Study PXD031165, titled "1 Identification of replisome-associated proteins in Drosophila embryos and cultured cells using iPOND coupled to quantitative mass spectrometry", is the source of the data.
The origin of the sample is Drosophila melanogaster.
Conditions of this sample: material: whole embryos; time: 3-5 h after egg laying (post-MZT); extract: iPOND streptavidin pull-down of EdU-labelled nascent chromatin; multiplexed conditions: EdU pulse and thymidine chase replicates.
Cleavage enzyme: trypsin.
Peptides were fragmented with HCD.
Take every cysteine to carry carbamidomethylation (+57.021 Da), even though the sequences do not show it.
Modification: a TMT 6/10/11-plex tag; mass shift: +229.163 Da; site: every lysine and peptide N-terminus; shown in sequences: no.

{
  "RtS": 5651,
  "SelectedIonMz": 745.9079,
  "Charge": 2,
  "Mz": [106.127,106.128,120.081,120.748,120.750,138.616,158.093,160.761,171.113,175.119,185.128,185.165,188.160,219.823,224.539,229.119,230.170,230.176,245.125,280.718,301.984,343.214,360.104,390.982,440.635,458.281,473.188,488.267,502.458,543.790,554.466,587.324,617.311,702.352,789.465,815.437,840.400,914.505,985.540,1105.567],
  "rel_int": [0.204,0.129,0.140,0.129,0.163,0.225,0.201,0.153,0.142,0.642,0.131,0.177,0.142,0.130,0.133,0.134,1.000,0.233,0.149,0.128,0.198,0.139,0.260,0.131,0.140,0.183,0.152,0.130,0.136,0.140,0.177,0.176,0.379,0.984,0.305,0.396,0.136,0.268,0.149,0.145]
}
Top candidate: LDEDIVALMSR - 0.99
PTMs: only the fixed ones
Elemental formula: C61[13C]4H112N15[15N]O21S
Calculated monoisotopic mass: 1489.8013 Da
Error: -0.0 ppm
Source protein: DNA topoisomerase 2 (Top2, P15348)
Neutral mass: 1489.801 Da
Marked peaks: y1-NH3+ 158.093, y1+ 175.119, whole tag 230.170, y2-NH3+ 245.125, int(DED) 360.104, b2+ 458.281, int(DEDI) 473.188, y4-H2O+ 488.267, b3+ 587.324, b4+ 702.352, y7+ 789.465, b5+ 815.437, b6+ 914.505, b7+ 985.540